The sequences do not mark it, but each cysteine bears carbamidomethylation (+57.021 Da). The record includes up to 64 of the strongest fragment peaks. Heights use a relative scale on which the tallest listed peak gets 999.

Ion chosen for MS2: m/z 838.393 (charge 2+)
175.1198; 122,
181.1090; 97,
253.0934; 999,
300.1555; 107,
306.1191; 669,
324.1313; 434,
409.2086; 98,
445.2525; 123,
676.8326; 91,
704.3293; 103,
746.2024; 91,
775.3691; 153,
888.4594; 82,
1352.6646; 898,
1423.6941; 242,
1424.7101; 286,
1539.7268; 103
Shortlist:
- HDAPGYFLAGSDQAAR | fairly confident
Chemical formula: C73H106N22O24
Share of listed intensity explained: 83%
Backbone bonds with an ion: 7 of 15
Neutral mass: 1674.771 Da
Annotated peaks: 175.1198: y1+, 253.0934: b2+, 306.1191: b3-H2O+, 324.1313: b3+, 445.2525: y4+, 676.8326: y13++, 704.3293: y7+, 775.3691: y8+, 888.4594: y9+, 1352.6646: y13+, 1423.6941: y14+

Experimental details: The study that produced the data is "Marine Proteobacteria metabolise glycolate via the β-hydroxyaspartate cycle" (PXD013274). Organism of origin: Paracoccus denitrificans PD1222. Recorded for this sample: strain: PD1222; material: cells; time: mid-exponential phase; extract: SDS lysate, tryptic peptides (SP3). The protease here was trypsin. For these measurements the instrument was Q Exactive.